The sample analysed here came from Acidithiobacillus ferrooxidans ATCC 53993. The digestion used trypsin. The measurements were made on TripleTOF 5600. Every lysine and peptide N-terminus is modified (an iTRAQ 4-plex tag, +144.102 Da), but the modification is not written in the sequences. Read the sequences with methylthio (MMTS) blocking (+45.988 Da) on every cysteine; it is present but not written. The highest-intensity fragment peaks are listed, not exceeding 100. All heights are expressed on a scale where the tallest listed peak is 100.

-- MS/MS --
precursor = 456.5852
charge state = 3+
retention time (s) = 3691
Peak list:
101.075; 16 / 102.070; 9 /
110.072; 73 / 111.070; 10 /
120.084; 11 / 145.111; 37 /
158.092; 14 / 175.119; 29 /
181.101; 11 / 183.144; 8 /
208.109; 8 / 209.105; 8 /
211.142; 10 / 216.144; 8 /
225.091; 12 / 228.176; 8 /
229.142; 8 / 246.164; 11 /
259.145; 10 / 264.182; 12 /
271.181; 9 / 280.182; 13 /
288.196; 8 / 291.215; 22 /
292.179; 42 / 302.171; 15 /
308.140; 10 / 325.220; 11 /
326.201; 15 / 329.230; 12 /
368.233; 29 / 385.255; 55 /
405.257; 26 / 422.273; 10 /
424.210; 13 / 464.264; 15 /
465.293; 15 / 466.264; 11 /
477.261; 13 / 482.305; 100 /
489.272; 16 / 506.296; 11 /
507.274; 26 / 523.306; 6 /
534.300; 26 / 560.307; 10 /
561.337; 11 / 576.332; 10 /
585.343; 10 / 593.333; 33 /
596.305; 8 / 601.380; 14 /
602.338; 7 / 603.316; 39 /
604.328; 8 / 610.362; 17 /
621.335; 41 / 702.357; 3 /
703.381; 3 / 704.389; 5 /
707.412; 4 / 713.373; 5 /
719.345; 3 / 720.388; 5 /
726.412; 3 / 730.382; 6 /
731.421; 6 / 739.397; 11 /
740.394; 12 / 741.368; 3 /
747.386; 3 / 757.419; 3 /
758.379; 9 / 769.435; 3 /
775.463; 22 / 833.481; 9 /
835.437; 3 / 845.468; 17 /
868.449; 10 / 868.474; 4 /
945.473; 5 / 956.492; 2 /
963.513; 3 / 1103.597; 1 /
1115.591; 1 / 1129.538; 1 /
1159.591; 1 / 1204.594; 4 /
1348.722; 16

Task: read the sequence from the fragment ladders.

A precursor at m/z 456.5852 with charge 3+ means a neutral mass of 1366.734 Da.

y ladder from the C-terminus, baseline water + proton = 19.018:
y1 175.119: +156.101 = R
y3 385.255: +210.136 = perhaps L/I + P (order unknown)
y4 482.305: +97.050 = P
y5 610.362: +128.057 = Q
y? 963.513: +353.151 = a stretch that the mass alone does not identify
MH+ - last y ion: 404.23 = perhaps L/I + M(+15.99), or P + Y, after taking off the terminal +144.10 (order unknown)

b series, N-terminal residue first, counted from a proton (1.007):
b1 292.179: +291.172 = F with the terminal +144.10
b2 405.257: +113.078 = L/I
b3 534.300: +129.043 = E
b4 621.335: +87.035 = S

Between the cleavages of b 621.335 and y 610.362, by the precursor mass: 137.05 = H

That gives FLESHQP(210.136 Da)R; these steps do not settle the rest. L = Leu or Ile.

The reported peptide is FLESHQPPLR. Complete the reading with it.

210.136 = PL (calculated 210.137)
The peptide's calculated mass is 1366.748 Da.

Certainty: firm
Peak assignments: 175.119 y1, 385.255 y3, 482.305 y4, 610.362 y5, 963.513 y8, 292.179 b1, 405.257 b2, 534.300 b3, 621.335 b4, 158.092 y1-NH3, 271.181 y2-NH3, 368.233 y3-NH3, 593.333 y5-NH3, 945.473 y8-H2O, 603.316 b4-H2O, 740.394 b5-H2O, 868.449 b6-H2O, 264.182 a1, 211.142 int. PL, 110.072 imm H